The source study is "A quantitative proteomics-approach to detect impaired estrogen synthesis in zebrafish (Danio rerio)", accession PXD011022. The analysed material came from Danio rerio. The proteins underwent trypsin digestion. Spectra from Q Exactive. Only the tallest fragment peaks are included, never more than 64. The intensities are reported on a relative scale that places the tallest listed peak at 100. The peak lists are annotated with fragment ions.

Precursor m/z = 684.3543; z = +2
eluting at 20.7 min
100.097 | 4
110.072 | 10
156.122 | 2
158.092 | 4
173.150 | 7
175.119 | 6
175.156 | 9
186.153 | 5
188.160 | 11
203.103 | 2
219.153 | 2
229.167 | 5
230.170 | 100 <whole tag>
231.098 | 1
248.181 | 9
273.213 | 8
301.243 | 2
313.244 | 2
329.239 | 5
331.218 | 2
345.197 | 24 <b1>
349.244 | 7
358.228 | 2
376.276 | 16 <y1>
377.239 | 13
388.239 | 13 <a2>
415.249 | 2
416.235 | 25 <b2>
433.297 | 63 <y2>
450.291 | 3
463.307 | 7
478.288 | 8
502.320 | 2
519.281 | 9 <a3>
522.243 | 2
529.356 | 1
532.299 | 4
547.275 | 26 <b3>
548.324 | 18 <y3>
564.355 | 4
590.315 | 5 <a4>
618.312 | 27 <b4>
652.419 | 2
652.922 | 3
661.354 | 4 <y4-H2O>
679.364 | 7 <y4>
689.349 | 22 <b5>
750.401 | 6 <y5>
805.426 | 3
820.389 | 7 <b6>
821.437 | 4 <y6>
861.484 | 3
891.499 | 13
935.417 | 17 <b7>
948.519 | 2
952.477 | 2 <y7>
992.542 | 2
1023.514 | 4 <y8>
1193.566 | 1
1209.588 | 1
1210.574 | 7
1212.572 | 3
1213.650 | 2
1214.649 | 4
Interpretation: [+229.1629]-DAMAAMN[+0.9840]GK[+229.1629] - secure, 99%
Chemical formula: C51[13C]8H100N12[15N]2O18S2
Precursor mass error: -3.7 ppm
Share of listed intensity explained: 67%
Bonds covered: 8 of 8
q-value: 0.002
Order not fixed by the main ion series: none